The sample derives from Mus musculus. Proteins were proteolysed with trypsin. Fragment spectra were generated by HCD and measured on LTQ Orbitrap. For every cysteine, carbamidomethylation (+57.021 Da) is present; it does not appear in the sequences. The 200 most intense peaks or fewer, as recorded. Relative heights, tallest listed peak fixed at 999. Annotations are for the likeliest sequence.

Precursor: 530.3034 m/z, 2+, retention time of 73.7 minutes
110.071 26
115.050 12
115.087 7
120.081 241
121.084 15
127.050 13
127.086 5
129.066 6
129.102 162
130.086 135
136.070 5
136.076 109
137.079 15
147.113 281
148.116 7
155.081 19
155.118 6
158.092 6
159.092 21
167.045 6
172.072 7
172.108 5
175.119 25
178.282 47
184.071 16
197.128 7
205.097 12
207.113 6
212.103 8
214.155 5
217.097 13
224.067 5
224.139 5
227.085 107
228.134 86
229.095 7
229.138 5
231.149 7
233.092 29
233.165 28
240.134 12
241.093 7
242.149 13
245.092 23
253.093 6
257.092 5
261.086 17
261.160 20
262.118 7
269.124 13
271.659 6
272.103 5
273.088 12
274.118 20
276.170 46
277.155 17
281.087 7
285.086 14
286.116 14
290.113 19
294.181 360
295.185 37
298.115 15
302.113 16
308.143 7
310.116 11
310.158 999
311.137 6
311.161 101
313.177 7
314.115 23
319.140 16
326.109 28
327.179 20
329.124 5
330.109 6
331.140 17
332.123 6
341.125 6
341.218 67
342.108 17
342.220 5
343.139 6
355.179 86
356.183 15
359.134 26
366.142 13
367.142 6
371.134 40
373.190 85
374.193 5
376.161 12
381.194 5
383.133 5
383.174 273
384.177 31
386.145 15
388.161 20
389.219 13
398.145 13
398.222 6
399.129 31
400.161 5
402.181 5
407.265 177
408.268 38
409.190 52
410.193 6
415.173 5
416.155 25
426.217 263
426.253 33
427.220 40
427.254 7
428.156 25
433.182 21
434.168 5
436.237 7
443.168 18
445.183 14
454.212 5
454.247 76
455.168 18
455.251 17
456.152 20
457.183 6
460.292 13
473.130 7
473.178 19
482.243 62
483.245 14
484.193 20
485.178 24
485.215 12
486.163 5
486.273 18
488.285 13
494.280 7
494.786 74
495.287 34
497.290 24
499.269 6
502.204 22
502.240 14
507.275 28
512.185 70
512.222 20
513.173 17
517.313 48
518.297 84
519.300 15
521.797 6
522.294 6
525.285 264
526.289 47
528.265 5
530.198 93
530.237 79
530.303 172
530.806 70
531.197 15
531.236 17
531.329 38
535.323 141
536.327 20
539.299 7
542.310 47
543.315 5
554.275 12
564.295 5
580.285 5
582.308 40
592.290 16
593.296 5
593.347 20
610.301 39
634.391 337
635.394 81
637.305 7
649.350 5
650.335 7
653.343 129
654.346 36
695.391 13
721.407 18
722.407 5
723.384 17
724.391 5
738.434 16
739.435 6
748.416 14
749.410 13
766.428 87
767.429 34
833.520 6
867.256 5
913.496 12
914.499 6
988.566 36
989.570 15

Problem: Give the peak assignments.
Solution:
147.113 y1 +K
294.181 y2 +F
407.265 y3 +L
535.323 y4 +Q
634.391 y5 +V
988.566 y6 +K[+226.0776]
494.786 y6(2+)
426.217 b2 +AK[+226.0776]
525.285 b3 +V
653.343 b4 +Q
327.179 b4(2+)
766.428 b5 +L
913.496 b6 +F
129.102 y1-H2O
130.086 y1-NH3
276.170 y2-H2O
277.155 y2-NH3
517.313 y4-H2O
518.297 y4-NH3
486.273 y6-NH3(2+)
409.190 b2-NH3
507.275 b3-H2O
748.416 b5-H2O
398.222 a2
497.290 a3
738.434 a5
530.303 precursor(2+)
214.155 internal-QL-CO
228.134 internal-VQ
233.165 internal-LF-CO
242.149 internal-QL
261.160 internal-LF
341.218 internal-VQL
389.219 internal-QLF
426.253 internal-K[+226.0776]V-CO
454.247 internal-K[+226.0776]V
488.285 internal-VQLF
582.308 internal-K[+226.0776]VQ
695.391 internal-K[+226.0776]VQL
120.081 F immonium
121.084 F immonium+i
148.116 y1+i
229.138 internal-VQ+i
295.185 y2+i
342.220 internal-VQL+i
408.268 y3+i
410.193 b2-NH3+i
427.220 b2+i
427.254 internal-K[+226.0776]V-CO+i
455.251 internal-K[+226.0776]V+i
495.287 y6(2+)+i
519.300 y4-NH3+i
526.289 b3+i
530.806 precursor(2+)+i
536.327 y4+i
635.394 y5+i
654.346 b4+i
739.435 a5+i
767.429 b5+i
914.499 b6+i
989.570 y6+i

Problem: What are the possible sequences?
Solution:
1. AK[+226.0776]VQLFK [85%]
2. another sequence or form [15%]

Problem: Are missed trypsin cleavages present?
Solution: No missed cleavages.

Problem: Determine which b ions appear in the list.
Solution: b2, b3, b4, b5 and b6.